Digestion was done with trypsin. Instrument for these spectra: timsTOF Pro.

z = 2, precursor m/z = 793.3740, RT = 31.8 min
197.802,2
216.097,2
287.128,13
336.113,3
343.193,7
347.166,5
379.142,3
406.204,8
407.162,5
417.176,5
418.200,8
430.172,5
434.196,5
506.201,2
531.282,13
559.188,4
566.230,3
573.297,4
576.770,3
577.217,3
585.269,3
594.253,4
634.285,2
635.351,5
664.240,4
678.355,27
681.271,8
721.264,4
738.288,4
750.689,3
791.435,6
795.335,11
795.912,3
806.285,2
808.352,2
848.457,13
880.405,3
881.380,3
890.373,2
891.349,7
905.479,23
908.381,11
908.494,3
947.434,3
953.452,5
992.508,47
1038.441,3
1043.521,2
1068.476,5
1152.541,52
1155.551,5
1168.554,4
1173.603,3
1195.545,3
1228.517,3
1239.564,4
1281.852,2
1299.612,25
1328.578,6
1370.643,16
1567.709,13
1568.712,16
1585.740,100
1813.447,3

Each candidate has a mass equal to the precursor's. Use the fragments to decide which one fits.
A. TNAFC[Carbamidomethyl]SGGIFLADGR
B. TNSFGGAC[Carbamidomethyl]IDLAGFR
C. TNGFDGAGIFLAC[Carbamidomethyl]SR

TNAFC[Carbamidomethyl]SGGIFLADGR (A). b and y ions matched in the spectrum: 19 for A, 5 for B and 2 for C.

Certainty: 99%
Identified fragments: 1585.740 (p), 1152.541 (y11), 992.508 (y10), 678.355 (y6), 1299.612 (y12), 905.479 (y9), 1370.643 (y13), 848.457 (y8), 531.282 (y5), 287.128 (b3), 908.381 (b9), 681.271 (b6), 418.200 (y4), 406.204 (a4), 891.349 (b9-NH3), 791.435 (y7), 417.176 (b4-NH3), 434.196 (b4), 347.166 (y3), 738.288 (b7), 721.264 (b7-NH3), 664.240 (b6-NH3), 1168.554 (b11), 1239.564 (b12), 1038.441 (b10-NH3), 576.770 (y11^2), 577.217 (b5-NH3), 379.142 (int. AFC[Carbamidomethyl]), 216.097 (b2), 890.373 (b9-H2O)